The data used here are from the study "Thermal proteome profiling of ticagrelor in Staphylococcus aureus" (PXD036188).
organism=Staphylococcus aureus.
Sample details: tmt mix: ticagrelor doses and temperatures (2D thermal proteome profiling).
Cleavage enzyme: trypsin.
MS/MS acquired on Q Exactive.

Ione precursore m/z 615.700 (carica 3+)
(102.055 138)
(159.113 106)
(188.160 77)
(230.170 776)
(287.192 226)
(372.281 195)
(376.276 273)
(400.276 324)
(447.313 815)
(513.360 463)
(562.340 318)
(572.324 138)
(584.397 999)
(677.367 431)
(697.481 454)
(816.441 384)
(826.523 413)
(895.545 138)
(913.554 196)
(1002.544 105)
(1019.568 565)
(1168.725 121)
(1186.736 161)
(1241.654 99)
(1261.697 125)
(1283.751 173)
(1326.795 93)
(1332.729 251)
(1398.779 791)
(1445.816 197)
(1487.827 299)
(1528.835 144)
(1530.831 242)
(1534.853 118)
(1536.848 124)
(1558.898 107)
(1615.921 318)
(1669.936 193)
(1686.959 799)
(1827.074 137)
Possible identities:
#1 (+229.16)-GLLAIESVRDDAK(+229.16), almost certain
Monoisotopic mass: 1844.0773 Da
Intensity explained: 75%
Bonds covered: 11 of 12
Protein's organism: Staphylococcus aureus
Precursor neutral mass: 1844.078 Da
Residues whose order the peaks leave open: V8-R9
Explained peaks:
(102.055 138) imm. E
(159.113 106) ?
(188.160 77) ?
(230.170 776) cleaved tag
(287.192 226) b1
(372.281 195) a2
(376.276 273) y1
(400.276 324) b2
(447.313 815) y2
(513.360 463) b3
(562.340 318) y3
(572.324 138) ?
(584.397 999) b4
(677.367 431) y4
(697.481 454) b5
(816.441 384) y5-17
(826.523 413) b6
(895.545 138) b7-18
(913.554 196) b7
(1002.544 105) y7-17
(1019.568 565) y7
(1168.725 121) b9
(1186.736 161) ?
(1241.654 99) ?
(1261.697 125) y9
(1283.751 173) b10
(1326.795 93) ?
(1332.729 251) y10
(1398.779 791) b11
(1445.816 197) y11
(1487.827 299) ?
(1528.835 144) ?
(1530.831 242) ?
(1534.853 118) ?
(1536.848 124) ?
(1558.898 107) y12
(1615.921 318) ?
(1669.936 193) ?
(1686.959 799) ?
(1827.074 137) ?